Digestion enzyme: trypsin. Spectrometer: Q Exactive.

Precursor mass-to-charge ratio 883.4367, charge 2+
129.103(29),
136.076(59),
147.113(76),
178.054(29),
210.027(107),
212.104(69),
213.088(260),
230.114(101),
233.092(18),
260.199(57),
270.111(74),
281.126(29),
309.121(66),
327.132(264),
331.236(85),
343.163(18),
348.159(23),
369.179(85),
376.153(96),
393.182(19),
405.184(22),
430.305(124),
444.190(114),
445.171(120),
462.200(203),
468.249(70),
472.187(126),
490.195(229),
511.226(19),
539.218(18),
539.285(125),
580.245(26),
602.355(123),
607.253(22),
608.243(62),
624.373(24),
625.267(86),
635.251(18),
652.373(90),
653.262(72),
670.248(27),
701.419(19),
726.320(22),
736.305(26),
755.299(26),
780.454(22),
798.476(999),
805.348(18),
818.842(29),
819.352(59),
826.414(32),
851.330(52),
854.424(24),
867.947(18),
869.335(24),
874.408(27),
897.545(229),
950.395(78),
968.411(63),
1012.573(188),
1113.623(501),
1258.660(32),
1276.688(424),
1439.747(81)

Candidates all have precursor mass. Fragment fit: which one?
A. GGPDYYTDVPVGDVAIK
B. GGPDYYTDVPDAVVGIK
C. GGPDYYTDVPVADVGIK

(A)

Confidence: 99%
Identified fragments:
ion	m/z
y8	798.476
y11	1113.623
y12	1276.688
b4	327.132
internal PD	213.088
b5	490.195
y9	897.545
a5	462.200
y10	1012.573
b5-18	472.187
internal PVGDVA	539.285
y4	430.305
y6	602.355
internal PDY	376.153
a6	625.267
internal PVGD	369.179
y3	331.236
y13	1439.747
b9-18	950.395
y1	147.113
internal GPD	270.111
b6	653.262
internal PVGDV	468.249
b3	212.104
b4-18	309.121
b9	968.411
imm. Y	136.076
y2	260.199
b8-18	851.330
y15^2	826.414
y1-18	129.103
b7-18	736.305
b8	869.335
y7	701.419
internal GDVA	343.163
internal PDYY	539.218
b6-18	635.251